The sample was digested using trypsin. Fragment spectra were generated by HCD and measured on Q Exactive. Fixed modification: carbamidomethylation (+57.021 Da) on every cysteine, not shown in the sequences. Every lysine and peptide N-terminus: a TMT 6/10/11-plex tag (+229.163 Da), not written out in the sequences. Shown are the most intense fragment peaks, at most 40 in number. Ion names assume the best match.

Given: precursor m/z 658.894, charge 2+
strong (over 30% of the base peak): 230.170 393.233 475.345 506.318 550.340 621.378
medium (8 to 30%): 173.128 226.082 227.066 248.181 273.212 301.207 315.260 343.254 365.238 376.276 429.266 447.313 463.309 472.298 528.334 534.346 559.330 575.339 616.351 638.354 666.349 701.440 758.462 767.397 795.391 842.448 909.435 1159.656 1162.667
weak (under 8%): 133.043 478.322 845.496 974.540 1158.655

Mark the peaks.
230.170 cleaved tag, 315.260 a1, 343.254 b1, 376.276 y1, 472.298 b2, 475.345 y2, 559.330 b3, 758.462 y5, 842.448 b6, 845.496 y6, 974.540 y7

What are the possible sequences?
LESPADVK
Reliability: firm

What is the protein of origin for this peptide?
Neurobeachin-like protein 2 (NBEAL2, Q6ZNJ1), residues 2206 to 2213.

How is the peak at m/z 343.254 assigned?
m/z 343.254 = b1; the first residue (L), charge 1+.